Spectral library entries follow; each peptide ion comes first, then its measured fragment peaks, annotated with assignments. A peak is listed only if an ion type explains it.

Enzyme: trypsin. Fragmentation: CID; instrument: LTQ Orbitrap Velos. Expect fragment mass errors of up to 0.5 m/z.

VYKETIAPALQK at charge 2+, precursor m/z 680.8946
BEGIN PEAKS
[549.96 100] "y10++"
[970.53 71] "y9"
[627.37 68] "y6"
[841.50 67] "y8"
[556.34 55] "y5"
[740.45 30] "y7"
[734.38 30] "b6"
[520.25 28] "b4"
[805.41 28] "b7"
[971.54 27] "y9 isotope"
[842.48 24] "y8 isotope"
[671.93 24] "prec-H2O++"
[631.51 24] "y11++"
[541.00 16] "y10-H2O++"
[628.38 15] "y6 isotope"
[557.38 13] "y5 isotope"
[1098.60 12] "y10"
[621.33 12] "b5"
[716.35 11] "b6-H2O"
[952.51 11] "y9-H2O"
[806.40 10] "b7 isotope"
[735.39 8] "b6 isotope"
[787.40 8] "b7-H2O"
[741.49 8] "y7 isotope"
[502.24 7] "b4-H2O"
[1086.64 6] "b10"
[1099.60 6] "y10 isotope"
[391.20 6] "b3"
[521.29 6] "b4 isotope"
[1214.63 5] "b11"
[973.43 5] "b9"
[603.28 5] "b5-H2O"
[258.10 4] "y2-NH3"
[1215.63 4] "b11 isotope"
[706.39 4] "a6"
[1087.63 3] "b10 isotope"
[824.53 2] "y8-NH3"
[263.07 2] "b2"
[388.22 2] "y3"
[539.39 2] "y5-NH3"
[459.28 2] "y4"
[538.43 2] "y5-H2O"
END PEAKS
How sure: 99%

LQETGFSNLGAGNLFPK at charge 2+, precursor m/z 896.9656
BEGIN PEAKS
[803.40 100] "y8"
[1117.52 71] "y11"
[675.33 44] "y6"
[804.40 38] "y8 isotope"
[1321.63 37] "y13"
[1551.67 36] "y15"
[1030.50 35] "y10"
[1549.66 29] "b15"
[990.33 29] "b9"
[391.14 28] "y3"
[1422.61 26] "y14"
[1322.61 26] "y13 isotope"
[916.46 25] "y9"
[1423.64 23] "y14 isotope"
[776.49 22] "y15++"
[1552.70 22] "y15 isotope"
[1264.56 21] "y12"
[1550.65 19] "b15 isotope"
[1532.66 19] "b15-NH3"
[746.41 19] "y7"
[1031.51 17] "y10 isotope"
[972.42 16] "b9-H2O"
[1402.62 16] "b14"
[1403.70 16] "b14 isotope"
[1531.65 15] "b15-H2O"
[917.49 15] "y9 isotope"
[1265.53 13] "y12 isotope"
[1533.62 13] "b15-NH3 isotope"
[1101.50 13] "b11-NH3"
[1385.59 11] "b14-NH3"
[1100.50 11] "b11-H2O or y11-NH3"
[991.39 11] "b9 isotope"
[1386.61 10] "b14-NH3 isotope"
[887.80 10] "prec-H2O++"
[618.28 9] "y5"
[658.27 9] "b6-H2O or y6-NH3"
[859.30 9] "b8-H2O"
[504.32 9] "y4"
[1102.48 8] "b11-NH3 isotope"
[1384.65 8] "b14-H2O"
[840.76 8] "y16++"
[745.36 7] "b7-H2O"
END PEAKS
How sure: 99%

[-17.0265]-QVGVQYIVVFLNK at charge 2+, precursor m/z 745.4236
BEGIN PEAKS
[719.40 100] "y6"
[658.27 95] "b6"
[521.22 91] "y4"
[995.56 76] "y8"
[870.40 70] "b8"
[620.31 69] "y5"
[969.33 64] "b9"
[832.44 63] "y7"
[771.31 49] "b7"
[1123.64 38] "y9"
[1116.59 25] "b10"
[339.13 24] "a4"
[1229.55 23] "b11"
[495.25 23] "b5"
[367.09 19] "b4"
[720.41 18] "y6 isotope"
[871.43 18] "b8 isotope"
[374.16 18] "y3"
[659.29 17] "b6 isotope"
[736.48 16] "prec-H2O++"
[562.42 14] "y9++"
[996.49 12] "y8 isotope"
[970.40 12] "b9 isotope"
[701.33 12] "y6-H2O"
[611.91 11] "y10++"
[522.15 10] "y4 isotope"
[1124.61 10] "y9 isotope"
[504.14 9] "y4-NH3"
[1230.67 9] "b11 isotope"
[1117.48 8] "b10 isotope"
[978.58 8] "y8-NH3"
[621.39 7] "y5 isotope"
[261.14 7] "y2"
[640.60 7] "y11++"
[772.17 7] "b7 isotope"
END PEAKS
How sure: 99%

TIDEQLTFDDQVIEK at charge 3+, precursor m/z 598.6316
BEGIN PEAKS
[497.35 100] "y8++"
[547.88 72] "y9++"
[846.36 71] "y7"
[587.15 54] "b5"
[760.01 53] "b13++"
[700.31 52] "b6"
[703.49 50] "b12++"
[993.43 47] "y8"
[790.54 45] "y13++"
[783.38 42] "b7-H2O"
[465.83 36] "b8-H2O++"
[731.43 33] "y6"
[824.56 33] "b14++"
[401.28 30] "b7++"
[801.33 29] "b7"
[847.36 27] "y7 isotope"
[488.33 26] "y4"
[682.33 25] "b6-H2O"
[994.48 21] "y8 isotope"
[389.16 17] "y3"
[187.05 17] "a2"
[215.01 16] "b2"
[784.35 16] "b7-H2O isotope"
[750.98 14] "b13-H2O++"
[701.26 14] "b6 isotope"
[802.39 12] "b7 isotope"
[815.56 10] "b14-H2O++"
[616.37 9] "y5"
[423.74 9] "y7++"
[276.06 9] "y2"
[588.34 9] "b5 isotope"
[732.38 8] "y6 isotope"
[1094.55 8] "y9"
[694.21 8] "b12-H2O++"
[683.39 8] "b6-H2O isotope"
END PEAKS
How sure: 99%

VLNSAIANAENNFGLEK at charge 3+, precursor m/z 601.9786
BEGIN PEAKS
[821.34 100] "y7"
[593.12 75] "y5"
[581.33 49] "b6-NH3"
[950.43 45] "y8"
[568.44 45] "y10++"
[485.27 38] "b5"
[796.86 32] "y15++"
[822.39 32] "y7 isotope"
[660.49 30] "y12++"
[446.26 29] "y4"
[511.39 27] "y9++"
[708.53 26] "b14++"
[783.45 26] "b8"
[652.32 26] "b7-NH3"
[707.37 25] "y6"
[679.97 23] "b13++"
[853.12 20] "y16++"
[669.44 20] "b7"
[371.23 18] "y3-H2O"
[492.44 18] "b10++"
[829.55 18] "b16++"
[386.18 16] "a4"
[951.40 16] "y8 isotope"
[1021.44 16] "y9"
[411.30 16] "y7++"
[854.39 16] "b9"
[739.59 15] "y14++"
[258.11 15] "y2-H2O"
END PEAKS
How sure: 99%